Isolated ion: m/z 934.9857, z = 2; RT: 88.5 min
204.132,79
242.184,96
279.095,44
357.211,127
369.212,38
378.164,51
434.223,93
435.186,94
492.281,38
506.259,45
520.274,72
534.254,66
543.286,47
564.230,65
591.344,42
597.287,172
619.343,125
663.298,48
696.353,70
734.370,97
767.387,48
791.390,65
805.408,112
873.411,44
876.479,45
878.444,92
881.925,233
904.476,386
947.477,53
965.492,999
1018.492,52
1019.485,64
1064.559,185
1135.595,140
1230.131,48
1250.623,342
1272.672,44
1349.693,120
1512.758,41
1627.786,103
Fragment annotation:
204.132: y2
434.223: y4
597.287: y5
696.353: y6
767.387: y7
965.492: y9
1064.559: y10
1135.595: y11
1250.623: y12
1349.693: y13
1512.758: y14
1627.786: y15
878.444: y16 2+
242.184: b2
357.211: b3
520.274: b4
619.343: b5
734.370: b6
805.408: b7
904.476: b8
1272.672: b12
947.477: y9-H2O
543.286: b10-NH3 2+
492.281: a4
591.344: a5
876.479: a8
279.095: internal DY
369.212: internal AVPT
378.164: internal DYV
506.259: internal KDYV
Proposed peptide: IKDYVDAVPTAVYTEGK (high, 99%)
Molecular formula: C85H133N19O28 | Theoretical neutral mass: 1867.9567 Da | Matched intensity: 84% | Bonds covered: 13 of 16 | Protein match: Glutamate dehydrogenase (gdhA, A0ABV1DEK8) | Taxon: Enterocloster hominis | Order not fixed by the main ion series: P9-T10, T14-E15, G16-K17

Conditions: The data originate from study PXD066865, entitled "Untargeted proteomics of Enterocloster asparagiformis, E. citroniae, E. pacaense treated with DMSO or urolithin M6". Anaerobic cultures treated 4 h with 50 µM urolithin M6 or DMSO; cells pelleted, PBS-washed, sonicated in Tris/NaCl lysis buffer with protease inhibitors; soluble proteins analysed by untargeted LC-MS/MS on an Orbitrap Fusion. Experimental condition: material: cell lysate; treatment: vehicle (DMSO); time: 4 h. Digestion: trypsin. Tandem mass spectra were obtained on Orbitrap Fusion.